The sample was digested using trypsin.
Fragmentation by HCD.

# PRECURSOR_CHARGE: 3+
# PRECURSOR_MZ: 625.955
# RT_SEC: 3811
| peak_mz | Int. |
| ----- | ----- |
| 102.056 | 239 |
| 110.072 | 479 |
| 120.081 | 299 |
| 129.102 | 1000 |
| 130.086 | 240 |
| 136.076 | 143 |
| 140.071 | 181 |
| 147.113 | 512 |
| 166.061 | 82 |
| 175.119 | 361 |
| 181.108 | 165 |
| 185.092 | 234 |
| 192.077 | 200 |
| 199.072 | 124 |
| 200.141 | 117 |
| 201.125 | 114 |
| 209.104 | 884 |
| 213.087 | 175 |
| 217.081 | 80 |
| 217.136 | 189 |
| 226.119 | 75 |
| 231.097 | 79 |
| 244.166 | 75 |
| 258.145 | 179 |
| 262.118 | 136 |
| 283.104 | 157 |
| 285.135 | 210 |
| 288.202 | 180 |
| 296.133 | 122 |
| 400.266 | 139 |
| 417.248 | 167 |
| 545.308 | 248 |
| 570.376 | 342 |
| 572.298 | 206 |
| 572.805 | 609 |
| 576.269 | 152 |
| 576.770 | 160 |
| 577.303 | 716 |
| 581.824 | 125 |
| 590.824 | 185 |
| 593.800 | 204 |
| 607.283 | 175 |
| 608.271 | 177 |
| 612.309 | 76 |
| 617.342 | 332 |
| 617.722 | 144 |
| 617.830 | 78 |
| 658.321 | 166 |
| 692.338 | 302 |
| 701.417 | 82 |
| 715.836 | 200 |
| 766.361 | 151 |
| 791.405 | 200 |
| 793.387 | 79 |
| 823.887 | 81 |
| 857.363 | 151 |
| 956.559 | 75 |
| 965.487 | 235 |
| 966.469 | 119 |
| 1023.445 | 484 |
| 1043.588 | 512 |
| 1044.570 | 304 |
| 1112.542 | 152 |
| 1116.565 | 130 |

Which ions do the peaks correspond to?
| m/z | ion |
|---|---|
| 147.113 | y1 |
| 244.166 | y2 |
| 400.266 | y3 |
| 570.376 | y5 |
| 701.417 | y6 |
| 593.800 | y11²⁺ |
| 658.321 | y12²⁺ |
| 715.836 | y13²⁺ |
| 766.361 | y14²⁺ |
| 231.097 | b2 |
| 129.102 | y1-H2O |
| 130.086 | y1-NH3 |
| 213.087 | b2-H2O |
| 102.056 | a1 |

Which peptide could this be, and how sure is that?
{"ETNTDEAANDNMAVRPK": "99%"}

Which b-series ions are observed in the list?
b2.

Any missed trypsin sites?
The peptide contains none.

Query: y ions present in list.
y1, y2, y3, y5, y6, y11, y12, y13 and y14.